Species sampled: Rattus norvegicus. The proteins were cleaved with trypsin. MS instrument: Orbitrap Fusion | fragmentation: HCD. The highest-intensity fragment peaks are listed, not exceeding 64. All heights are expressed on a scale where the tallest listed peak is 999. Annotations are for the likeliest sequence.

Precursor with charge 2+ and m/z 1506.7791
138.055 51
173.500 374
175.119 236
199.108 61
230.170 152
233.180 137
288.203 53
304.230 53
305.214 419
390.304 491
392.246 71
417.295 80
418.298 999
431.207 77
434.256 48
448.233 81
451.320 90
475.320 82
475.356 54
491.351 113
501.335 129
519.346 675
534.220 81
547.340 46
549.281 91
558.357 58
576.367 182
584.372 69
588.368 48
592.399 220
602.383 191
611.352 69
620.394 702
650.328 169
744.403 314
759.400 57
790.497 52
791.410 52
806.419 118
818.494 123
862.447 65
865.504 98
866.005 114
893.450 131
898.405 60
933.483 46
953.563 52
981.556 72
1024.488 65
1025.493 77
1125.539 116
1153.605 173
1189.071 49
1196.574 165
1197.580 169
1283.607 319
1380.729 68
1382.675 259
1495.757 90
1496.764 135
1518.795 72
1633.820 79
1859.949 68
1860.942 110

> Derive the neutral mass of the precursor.
Applying (m/z − 1.00728) × 2 yields 3011.544 Da.

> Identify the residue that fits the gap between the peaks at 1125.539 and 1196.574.
The separation is 71.035, consistent with alanine (A) at residue mass 71.037.

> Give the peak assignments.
{"y1": 175.119, "y2": 288.203, "y3": 448.233, "y4": 549.281, "y5": 650.328, "y7": 806.419, "y8": 893.450, "y9": 1024.488, "y10": 1125.539, "y11": 1196.574, "y12": 1283.607, "y13": 1382.675, "y14": 1495.757, "y17": 1859.949, "b1": 418.298, "b2": 519.346, "b3": 620.394, "b5": 818.494, "b6": 981.556, "b8": 1153.605, "b10": 1380.729, "y3-NH3": 431.207, "b2-H2O": 501.335, "b3-H2O": 602.383, "a1": 390.304, "a2": 491.351, "a3": 592.399, "a5": 790.497, "a6": 953.563, "internal TP": 199.108, "internal PTYGD": 534.220, "tag ion": 305.214, "y9 isotope": 1025.493, "y11 isotope": 1197.580, "y14 isotope": 1496.764, "y17 isotope": 1860.942}

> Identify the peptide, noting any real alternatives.
(tmtpro)-LTTPTYGDLNHLVSATMSGVTTC(cam)LR (very strong, 99%)

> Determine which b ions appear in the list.
b1, b2, b3, b5, b6, b8 and b10.

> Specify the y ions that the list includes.
y1, y2, y3, y4, y5, y7, y8, y9, y10, y11, y12, y13, y14 and y17.

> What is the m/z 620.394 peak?
What appears at m/z 620.394 is b3, namely the first 3 residues (LTT), charge 1+.